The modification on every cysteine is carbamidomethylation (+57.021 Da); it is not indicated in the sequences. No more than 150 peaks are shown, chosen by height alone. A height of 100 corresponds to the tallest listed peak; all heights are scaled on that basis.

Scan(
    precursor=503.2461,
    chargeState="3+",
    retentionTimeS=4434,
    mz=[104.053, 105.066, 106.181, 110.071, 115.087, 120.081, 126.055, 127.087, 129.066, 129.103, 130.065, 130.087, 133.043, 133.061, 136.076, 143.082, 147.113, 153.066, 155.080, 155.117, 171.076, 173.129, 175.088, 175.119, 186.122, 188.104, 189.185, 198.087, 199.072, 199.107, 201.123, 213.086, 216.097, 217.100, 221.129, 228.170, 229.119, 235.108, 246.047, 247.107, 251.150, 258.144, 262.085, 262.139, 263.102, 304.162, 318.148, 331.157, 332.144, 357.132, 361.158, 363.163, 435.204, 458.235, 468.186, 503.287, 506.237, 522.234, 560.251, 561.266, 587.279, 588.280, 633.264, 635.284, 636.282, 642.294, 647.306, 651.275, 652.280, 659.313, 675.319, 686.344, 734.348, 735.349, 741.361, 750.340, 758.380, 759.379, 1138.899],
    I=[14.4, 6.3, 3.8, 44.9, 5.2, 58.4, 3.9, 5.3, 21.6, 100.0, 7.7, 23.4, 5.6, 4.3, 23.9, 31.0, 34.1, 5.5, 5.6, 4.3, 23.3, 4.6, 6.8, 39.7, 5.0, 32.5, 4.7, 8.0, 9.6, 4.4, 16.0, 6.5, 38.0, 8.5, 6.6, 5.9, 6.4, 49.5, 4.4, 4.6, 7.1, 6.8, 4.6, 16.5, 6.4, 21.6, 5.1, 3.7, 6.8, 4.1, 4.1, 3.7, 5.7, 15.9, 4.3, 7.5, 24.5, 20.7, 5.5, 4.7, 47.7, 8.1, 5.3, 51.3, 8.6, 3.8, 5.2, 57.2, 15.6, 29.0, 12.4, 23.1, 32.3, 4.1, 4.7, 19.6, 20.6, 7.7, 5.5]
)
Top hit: VKEGMNVVEAM[Oxidation]ER (98%)
Modified residues: oxidation on M11
Molecular formula: C61H106N18O22S2
Precursor error: -0.4 ppm
Intensity explained: 30%
Explained peaks: immonium M (104.053), y1 (175.119), b4-NH3^2 (199.107), b2 (228.170), y2 (304.162), y4-CH4SO (458.235), y4 (522.234), y5-CH4SO (587.279), y5-CH4SO M+1 (588.280), y5-H2O (633.264), b6-NH3 (642.294), y5 (651.275), y5 M+1 (652.280), b6 (659.313), y6-CH4SO (686.344), b7-NH3 (741.361), y6 (750.340), b7 (758.380), b7 M+1 (759.379)

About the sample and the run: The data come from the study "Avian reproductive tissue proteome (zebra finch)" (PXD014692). Species: Taeniopygia guttata. Experimental condition: run type: fraction series; extract: RIPA buffer protein extract, SDS-PAGE in-gel tryptic digest. Protease used: trypsin. Which instrument and fragmentation? Q Exactive and HCD.